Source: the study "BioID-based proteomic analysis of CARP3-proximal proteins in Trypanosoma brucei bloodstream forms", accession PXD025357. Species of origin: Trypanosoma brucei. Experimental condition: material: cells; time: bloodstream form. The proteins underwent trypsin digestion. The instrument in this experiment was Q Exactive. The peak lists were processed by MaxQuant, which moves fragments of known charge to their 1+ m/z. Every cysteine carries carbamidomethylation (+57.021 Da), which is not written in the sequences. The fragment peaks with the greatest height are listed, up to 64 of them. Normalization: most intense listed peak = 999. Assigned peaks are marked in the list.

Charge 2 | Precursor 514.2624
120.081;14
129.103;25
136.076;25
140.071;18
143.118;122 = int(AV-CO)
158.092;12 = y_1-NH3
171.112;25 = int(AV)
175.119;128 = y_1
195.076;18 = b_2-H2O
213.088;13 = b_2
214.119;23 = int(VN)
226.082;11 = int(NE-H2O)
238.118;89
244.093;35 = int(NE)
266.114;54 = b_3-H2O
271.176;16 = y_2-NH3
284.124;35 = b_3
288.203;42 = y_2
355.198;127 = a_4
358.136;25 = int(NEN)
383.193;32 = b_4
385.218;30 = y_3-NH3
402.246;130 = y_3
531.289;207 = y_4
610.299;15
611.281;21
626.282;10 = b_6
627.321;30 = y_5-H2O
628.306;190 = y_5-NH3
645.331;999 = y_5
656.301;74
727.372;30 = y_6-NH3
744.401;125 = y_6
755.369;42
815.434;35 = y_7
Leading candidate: (-17.03)-QTAVNENIR
Assignment confidence: 99%
Could also be: n/a
Modified residues: cyclisation to pyroglutamate on the N-terminus | Chemical formula: C42H70N14O16 | Monoisotopic mass: 1026.5094 Da | Mass error: +0.8 ppm | Share of listed intensity explained: 89% | Bond coverage: 7 of 8 | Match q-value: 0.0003 | Precursor neutral mass: 1026.510 Da